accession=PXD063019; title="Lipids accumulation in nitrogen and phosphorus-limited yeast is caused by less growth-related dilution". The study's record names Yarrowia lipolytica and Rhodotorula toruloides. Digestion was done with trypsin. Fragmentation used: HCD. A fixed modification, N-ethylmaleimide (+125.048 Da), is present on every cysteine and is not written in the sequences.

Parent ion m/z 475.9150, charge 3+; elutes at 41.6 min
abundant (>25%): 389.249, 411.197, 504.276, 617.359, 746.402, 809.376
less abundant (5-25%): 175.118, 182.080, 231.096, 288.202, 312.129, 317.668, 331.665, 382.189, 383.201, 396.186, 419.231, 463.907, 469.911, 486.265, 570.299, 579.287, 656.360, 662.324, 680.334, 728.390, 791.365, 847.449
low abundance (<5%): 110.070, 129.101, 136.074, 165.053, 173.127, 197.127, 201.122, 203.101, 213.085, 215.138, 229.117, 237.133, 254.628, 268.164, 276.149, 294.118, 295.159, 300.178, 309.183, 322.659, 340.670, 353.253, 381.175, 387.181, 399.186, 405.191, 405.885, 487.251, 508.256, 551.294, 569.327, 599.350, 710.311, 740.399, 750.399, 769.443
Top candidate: SSHVPATELDTLR [99%]
Modifications: none
Elemental formula: C60H100N18O22
Calculated mass: 1424.7260 Da
Share of listed intensity explained: 83%
Bonds covered: 10 of 12
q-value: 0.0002
What each peak is: immonium H 110.070; y1 175.118; internal VP 197.127; internal LD-CO 201.122; internal TE-CO 203.101; internal TE-H2O 213.085; internal TL 215.138; internal LD 229.117; internal TE 231.096; internal HV 237.133; b5²⁺ 254.628; internal VPA 268.164; y2 288.202; b3-H2O 294.118; y5-H2O²⁺ 300.178; y5²⁺ 309.183; b3 312.129; b7-H2O²⁺ 331.665; b7²⁺ 340.670; a4 383.201; y3 389.249; b8-H2O²⁺ 396.186; internal PATE 399.186; b8²⁺ 405.191; b4 411.197; p-H2O³⁺ 469.911; y4-H2O 486.265; y4-NH3 487.251; y4 504.276; a6 551.294; b6 579.287; y5-H2O 599.350; y5 617.359; b7-H2O 662.324; b7 680.334; y6-H2O 728.390; y6 746.402; b8-H2O 791.365; b8 809.376; y7 847.449